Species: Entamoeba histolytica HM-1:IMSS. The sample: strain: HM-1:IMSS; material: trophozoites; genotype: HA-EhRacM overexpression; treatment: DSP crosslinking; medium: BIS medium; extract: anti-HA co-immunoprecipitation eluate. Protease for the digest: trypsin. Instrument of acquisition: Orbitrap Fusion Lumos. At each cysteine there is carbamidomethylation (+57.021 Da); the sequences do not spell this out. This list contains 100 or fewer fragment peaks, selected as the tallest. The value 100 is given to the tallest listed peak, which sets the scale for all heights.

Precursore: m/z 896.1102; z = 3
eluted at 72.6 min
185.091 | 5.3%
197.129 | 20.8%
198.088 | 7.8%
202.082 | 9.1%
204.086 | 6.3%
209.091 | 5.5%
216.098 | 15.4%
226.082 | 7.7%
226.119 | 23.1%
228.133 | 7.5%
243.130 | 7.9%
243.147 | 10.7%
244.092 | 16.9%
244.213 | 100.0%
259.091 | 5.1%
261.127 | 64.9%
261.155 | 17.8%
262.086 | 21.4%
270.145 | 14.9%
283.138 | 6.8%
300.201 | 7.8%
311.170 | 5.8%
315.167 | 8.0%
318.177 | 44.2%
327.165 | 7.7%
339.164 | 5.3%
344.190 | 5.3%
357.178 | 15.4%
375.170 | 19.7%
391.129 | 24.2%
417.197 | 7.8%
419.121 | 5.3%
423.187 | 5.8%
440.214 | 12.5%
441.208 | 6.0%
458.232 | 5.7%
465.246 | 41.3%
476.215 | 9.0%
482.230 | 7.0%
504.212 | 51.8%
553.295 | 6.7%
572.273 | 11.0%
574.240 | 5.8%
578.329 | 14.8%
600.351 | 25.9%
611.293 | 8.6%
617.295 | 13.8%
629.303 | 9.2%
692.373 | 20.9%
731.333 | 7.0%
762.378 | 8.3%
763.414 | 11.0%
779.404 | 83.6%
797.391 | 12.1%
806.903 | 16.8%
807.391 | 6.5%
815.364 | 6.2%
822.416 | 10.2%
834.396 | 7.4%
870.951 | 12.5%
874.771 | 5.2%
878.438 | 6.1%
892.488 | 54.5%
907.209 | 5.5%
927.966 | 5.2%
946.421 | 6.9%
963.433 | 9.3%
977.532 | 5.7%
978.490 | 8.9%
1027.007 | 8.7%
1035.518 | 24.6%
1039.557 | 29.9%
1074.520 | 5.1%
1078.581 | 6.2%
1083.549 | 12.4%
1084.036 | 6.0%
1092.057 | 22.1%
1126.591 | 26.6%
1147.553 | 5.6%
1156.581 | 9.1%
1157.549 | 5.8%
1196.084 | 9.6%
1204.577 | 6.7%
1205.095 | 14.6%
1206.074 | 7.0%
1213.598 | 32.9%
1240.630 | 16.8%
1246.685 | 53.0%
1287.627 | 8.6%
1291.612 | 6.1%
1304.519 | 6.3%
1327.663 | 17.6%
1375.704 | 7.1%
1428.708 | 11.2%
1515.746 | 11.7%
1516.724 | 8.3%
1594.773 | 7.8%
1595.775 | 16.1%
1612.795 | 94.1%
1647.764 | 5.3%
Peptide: IM(+15.99)NELNTNKPSTSNSFISNLFGNK
How sure: 99%
Next best: none close
Mods: oxidation on M2; Molecular formula: C115H184N32O40S; Precursor mass error: +0.7 ppm; Share of listed intensity explained: 68%; Backbone bonds with an ion: 21 of 23; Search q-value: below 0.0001; Protein's organism: Entamoeba histolytica; Stretches of unproven order: I1-M2, N23-K24
Interpreted peaks: 1612.795 [y15+]; 779.404 [y7+]; 261.127 [b2+]; 892.488 [y8+]; 504.212 [b4+]; 318.177 [y3+]; 465.246 [y4+]; 1213.598 [b22++]; 1039.557 [y9+]; 1126.591 [y10+]; 1035.518 [y19++]; 391.129 [int M(+15.99)NE]; 1092.057 [y20++]; 262.086 [int M(+15.99)N]; 692.373 [y6+]; 197.129 [b2-CH4SO+]; 375.170 [b3+]; 261.155 [y2+]; 1327.663 [y12+]; 244.092 [int NE]; 806.903 [y15++]; 1240.630 [y11+]; 1595.775 [y15-NH3+]; 216.098 [int NT]; 357.178 [int NEL]; 578.329 [y5+]; 617.295 [b5+]; 440.214 [b4-CH4SO+]; 870.951 [y16++]; 1083.549 [y20-NH3++]; 1515.746 [y14+]; 1428.708 [y13+]; 243.147 [y2-H2O+]; 202.082 [int SN]; 1156.581 [y21++]; 476.215 [a4+]; 978.490 [y18++]; 1027.007 [y19-NH3++]; 762.378 [y7-NH3+]; 315.167 [int ISN]; 198.088 [int NT-H2O]; 1594.773 [y15-H2O+]; 226.082 [int NE-H2O]; 228.133 [int LN]; 731.333 [b6+]; 946.421 [b8+]; 553.295 [b5-CH4SO+]; 1204.577 [b22-H2O++]; 815.364 [b7-NH3+]; 311.170 [b3-CH4SO+]; 344.190 [int TNK]; 185.091 [int PS]; 339.164 [int NEL-H2O]; 1647.764 [b15+]; 874.771 [precursor-CH4SO+++]; 927.966 [y17++]; 1074.520 [b9+]